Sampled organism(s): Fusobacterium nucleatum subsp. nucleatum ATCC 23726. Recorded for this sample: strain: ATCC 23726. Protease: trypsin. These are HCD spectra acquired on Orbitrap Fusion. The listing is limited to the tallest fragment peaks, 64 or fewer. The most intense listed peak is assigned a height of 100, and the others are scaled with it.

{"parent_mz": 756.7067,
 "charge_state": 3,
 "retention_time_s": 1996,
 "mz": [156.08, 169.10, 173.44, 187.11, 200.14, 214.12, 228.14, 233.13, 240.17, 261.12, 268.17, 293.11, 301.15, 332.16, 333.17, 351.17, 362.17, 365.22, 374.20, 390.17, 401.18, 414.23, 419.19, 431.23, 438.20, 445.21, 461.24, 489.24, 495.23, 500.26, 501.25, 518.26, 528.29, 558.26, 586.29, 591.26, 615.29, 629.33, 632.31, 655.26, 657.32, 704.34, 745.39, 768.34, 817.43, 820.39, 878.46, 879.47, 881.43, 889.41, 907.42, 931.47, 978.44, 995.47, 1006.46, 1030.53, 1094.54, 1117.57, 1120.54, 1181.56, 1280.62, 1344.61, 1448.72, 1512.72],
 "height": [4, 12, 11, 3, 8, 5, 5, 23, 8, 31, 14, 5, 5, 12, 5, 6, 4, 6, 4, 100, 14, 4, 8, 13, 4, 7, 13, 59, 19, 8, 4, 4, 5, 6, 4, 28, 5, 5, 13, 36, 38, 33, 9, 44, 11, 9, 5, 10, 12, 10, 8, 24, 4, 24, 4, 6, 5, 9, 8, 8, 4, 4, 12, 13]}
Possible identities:
1. [Delta:H(2)C(2)]-AGIPYEVPAYSVNIIC[Carbamidomethyl]GSGM[Oxidation]K, high
Modified residues: an acetaldehyde adduct on the N-terminus, carbamidomethylation on C16 and oxidation on M20; Precursor mass error: +0.7 ppm; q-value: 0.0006; Protein: Acetyl-CoA C-acetyltransferase (atoB, D5RE94); Position in protein: 73-93; Neutral mass: 2267.098 Da
Explained peaks:
m/z 390.17: internal PYE
m/z 489.24: y9-H2O^2
m/z 768.34: y7
m/z 657.32: b6
m/z 655.26: y6
m/z 704.34: y7-CH4SO
m/z 591.26: y6-CH4SO
m/z 995.47: y9
m/z 931.47: y9-CH4SO
m/z 495.23: y5
m/z 268.17: b3
m/z 1512.72: y14
m/z 431.23: y5-CH4SO
m/z 632.31: internal PAYSVN
m/z 332.16: internal PAY
m/z 1448.72: y14-CH4SO
m/z 881.43: y8
m/z 817.43: y8-CH4SO
m/z 1117.57: y11-CH4SO
m/z 419.19: internal PAYS
m/z 1181.56: y11
m/z 240.17: a3
m/z 351.17: y3
m/z 1030.53: y10-CH4SO
m/z 365.22: b4
m/z 301.15: internal SVN
m/z 1094.54: y10
m/z 528.29: b5
m/z 438.20: y4
m/z 586.29: internal PYEVP
m/z 518.26: internal PAYSV
m/z 978.44: y9-NH3
m/z 501.25: internal NIIC[Carbamidomethyl]
m/z 414.23: internal SVNI